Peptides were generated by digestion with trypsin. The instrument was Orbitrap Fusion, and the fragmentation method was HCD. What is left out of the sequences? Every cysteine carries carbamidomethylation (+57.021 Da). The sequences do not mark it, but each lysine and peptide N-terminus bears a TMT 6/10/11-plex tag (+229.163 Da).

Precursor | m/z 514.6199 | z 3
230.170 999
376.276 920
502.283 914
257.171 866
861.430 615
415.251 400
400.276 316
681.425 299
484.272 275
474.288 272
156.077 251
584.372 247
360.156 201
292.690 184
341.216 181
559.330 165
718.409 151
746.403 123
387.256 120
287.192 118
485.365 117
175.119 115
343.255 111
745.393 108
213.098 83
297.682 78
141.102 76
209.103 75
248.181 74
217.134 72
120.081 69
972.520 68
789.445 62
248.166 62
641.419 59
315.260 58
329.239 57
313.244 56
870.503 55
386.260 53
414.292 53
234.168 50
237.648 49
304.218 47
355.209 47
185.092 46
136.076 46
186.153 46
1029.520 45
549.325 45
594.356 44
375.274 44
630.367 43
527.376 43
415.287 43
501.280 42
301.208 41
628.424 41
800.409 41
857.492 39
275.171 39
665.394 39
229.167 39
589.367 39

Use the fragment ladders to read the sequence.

Charge 3+ and m/z 514.6199 put the neutral mass of the precursor at 1540.838 Da.

From a start of water plus a proton (19.018), the y ions read from the C-terminal end:
y1 376.276: +357.258 = K(+229.16)
y3 584.372: +208.096 = a gap that could be A + H
y4 681.425: +97.053 = P
What remains between the final y ion and the whole peptide (MH+)? 860.42 = an unread stretch

We read the b series from the N-terminus, starting from a proton (1.007):
b1 287.192: +286.185 = G with the terminal +229.16
b2 415.251: +128.059 = Q
b3 502.283: +87.032 = S
b5 746.403: +244.120 = a gap that could be F + P, or L/I + M
b6 861.430: +115.027 = D
b8 1029.520: +168.090 = a gap that could be A + P
From the last b ion up to MH+ less water: 494.31 = a gap that could be H + K(+229.16)

Between the cleavages of b 1029.520 and y 584.372, by the precursor mass: 71.04 = A
Between the cleavages of b 1029.520 and y 376.276, by the precursor mass: 137.06 = H

Result: GQS<244.120>DPAHK, incomplete where a mass is shown.

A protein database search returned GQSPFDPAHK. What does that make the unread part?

PF accounts for the 244.120 gap (calc. 244.121).
The whole peptide comes to 1540.840 Da, against 1540.838 measured.

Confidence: 0.99
Labelled peaks: 120.081 immonium F, 185.092 int(SP), 209.103 int(AH), 230.170 tag ion, 257.171 y2^2+, 287.192 b1, 292.690 y3^2+, 341.216 y4^2+, 360.156 int(PFD), 376.276 y1, 387.256 a2, 415.251 b2, 474.288 a3, 484.272 b3-18, 502.283 b3, 584.372 y3, 681.425 y4, 718.409 a5, 746.403 b5, 861.430 b6, 1029.520 b8